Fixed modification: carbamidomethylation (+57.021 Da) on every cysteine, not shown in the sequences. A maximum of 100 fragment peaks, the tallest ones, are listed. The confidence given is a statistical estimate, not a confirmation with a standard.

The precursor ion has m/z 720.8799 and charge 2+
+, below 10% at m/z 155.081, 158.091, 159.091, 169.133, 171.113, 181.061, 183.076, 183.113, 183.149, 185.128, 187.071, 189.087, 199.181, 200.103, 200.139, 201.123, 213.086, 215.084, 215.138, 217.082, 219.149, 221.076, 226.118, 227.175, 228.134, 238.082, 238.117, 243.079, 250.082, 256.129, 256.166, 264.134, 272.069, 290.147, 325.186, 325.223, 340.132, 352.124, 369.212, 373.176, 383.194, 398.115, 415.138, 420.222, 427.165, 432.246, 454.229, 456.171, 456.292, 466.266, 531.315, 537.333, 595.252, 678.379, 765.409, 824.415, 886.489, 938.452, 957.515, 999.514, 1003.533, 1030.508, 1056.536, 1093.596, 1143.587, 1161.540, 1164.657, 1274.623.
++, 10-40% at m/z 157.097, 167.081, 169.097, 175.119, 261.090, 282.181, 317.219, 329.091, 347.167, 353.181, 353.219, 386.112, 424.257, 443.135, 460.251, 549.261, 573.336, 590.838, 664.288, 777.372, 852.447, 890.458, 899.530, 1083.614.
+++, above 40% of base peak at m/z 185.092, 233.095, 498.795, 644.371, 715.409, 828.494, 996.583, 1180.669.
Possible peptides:
  EMPSPALAALLGDR	99%
Theoretical neutral mass: 1439.7442 Da; Bonds covered: 12 of 13; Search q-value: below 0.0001; Protein match: Serine protease, subtilase family (SPOA0205, Q5LL24); Location: 493-506; Order not shown by the fragments: E1-M2
Annotated peaks: 175.119 [y1] | 290.147 [y2] | 347.167 [y3] | 460.251 [y4] | 573.336 [y5] | 644.371 [y6] | 715.409 [y7] | 828.494 [y8] | 899.530 [y9] | 996.583 [y10] | 498.795 [y10(2+)] | 1083.614 [y11] | 1180.669 [y12] | 590.838 [y12(2+)] | 261.090 [b2] | 158.091 [y1-17] | 243.079 [b2-18] | 340.132 [b3-18] | 427.165 [b4-18] | 595.252 [b6-18] | 233.095 [a2] | 157.097 [int(PS-28)] | 167.081 [int(PS-18)] | 169.097 [int(PA)] | 171.113 [int(LG)] | 185.092 [int(PS)] | 185.128 [int(AL)] | 199.181 [int(LL-28)] | 227.175 [int(LL)] | 238.117 [int(SPA-18)] | 256.129 [int(SPA)] | 256.166 [int(ALA)] | 282.181 [int(PAL)] | 353.181 [int(PSPA)] | 353.219 [int(PALA)] | 369.212 [int(SPAL)] | 424.257 [int(PALAA)] | 466.266 [int(PSPAL)]

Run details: Organisms in this study: Alteromonas macleodii and Ruegeria pomeroyi DSS-3. Cleaved with trypsin. What were the spectra measured on? Orbitrap Fusion.